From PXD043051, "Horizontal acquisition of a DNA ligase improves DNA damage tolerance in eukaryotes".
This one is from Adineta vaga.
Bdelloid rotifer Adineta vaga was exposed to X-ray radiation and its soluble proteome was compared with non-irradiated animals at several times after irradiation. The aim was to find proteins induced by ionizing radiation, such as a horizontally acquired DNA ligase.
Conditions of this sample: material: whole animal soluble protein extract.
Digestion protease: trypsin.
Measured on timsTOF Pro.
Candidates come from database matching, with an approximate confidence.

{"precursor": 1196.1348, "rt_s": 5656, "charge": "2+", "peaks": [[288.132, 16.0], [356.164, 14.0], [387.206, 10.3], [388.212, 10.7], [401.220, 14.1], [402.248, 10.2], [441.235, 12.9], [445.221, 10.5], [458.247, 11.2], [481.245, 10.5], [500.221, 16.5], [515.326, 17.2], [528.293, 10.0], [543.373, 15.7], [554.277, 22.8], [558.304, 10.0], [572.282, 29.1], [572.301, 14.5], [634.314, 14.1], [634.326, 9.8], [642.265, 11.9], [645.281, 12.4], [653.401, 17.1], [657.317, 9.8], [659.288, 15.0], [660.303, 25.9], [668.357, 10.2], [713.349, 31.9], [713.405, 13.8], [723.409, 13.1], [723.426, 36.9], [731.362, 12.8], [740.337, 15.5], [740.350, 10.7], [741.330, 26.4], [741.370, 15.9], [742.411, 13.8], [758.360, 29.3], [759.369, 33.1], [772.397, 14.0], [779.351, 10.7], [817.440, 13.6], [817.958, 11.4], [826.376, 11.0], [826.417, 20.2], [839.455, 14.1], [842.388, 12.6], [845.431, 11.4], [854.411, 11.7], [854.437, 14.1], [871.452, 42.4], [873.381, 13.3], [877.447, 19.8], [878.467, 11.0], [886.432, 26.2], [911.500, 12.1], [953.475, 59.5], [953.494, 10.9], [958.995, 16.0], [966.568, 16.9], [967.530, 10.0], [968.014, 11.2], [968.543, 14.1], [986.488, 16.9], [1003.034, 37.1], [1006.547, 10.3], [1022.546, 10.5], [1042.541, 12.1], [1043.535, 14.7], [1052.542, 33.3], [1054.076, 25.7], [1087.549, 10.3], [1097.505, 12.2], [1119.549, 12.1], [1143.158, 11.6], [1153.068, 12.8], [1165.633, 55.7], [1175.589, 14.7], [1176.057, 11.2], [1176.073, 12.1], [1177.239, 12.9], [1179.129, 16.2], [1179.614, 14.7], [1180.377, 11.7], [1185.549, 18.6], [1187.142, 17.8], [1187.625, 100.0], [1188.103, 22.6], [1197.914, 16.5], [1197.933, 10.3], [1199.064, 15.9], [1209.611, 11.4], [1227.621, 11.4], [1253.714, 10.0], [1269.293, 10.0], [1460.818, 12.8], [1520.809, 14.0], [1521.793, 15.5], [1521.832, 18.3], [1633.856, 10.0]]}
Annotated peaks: -
Peptide candidates: no confident match
Observed mass: 2390.255 Da